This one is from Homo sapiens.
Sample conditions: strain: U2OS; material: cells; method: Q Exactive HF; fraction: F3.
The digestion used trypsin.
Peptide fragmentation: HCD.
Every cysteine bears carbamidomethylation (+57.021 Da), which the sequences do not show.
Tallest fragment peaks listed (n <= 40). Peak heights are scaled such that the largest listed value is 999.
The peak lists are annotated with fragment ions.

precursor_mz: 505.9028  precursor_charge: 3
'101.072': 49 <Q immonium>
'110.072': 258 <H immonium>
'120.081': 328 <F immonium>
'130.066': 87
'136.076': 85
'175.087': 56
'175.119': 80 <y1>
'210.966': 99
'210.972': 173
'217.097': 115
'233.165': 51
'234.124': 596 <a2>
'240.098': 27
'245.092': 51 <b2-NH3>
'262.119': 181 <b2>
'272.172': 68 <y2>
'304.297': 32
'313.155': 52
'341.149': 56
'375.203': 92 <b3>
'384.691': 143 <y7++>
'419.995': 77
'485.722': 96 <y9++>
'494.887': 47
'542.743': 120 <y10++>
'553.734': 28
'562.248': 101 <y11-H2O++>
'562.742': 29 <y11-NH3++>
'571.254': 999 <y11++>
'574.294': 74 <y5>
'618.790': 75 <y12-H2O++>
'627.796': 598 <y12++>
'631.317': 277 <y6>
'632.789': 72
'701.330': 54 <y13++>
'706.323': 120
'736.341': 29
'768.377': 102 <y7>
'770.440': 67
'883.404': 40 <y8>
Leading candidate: NFIGNSN(deam)HGSQSPR
Probability correct: 98%
Also possible: none
Mods: deamidation on N7; Chemical formula: C62H94N22O23; Calculated mass: 1514.6862 Da; Precursor mass error: +0.2 ppm; Matched intensity: 78%; Bond coverage: 11 of 13; Source protein: Histone-lysine N-methyltransferase MECOM (MECOM, Q03112); Residues: 1028-1041; Organism: Homo sapiens; Neutral mass: 1514.687 Da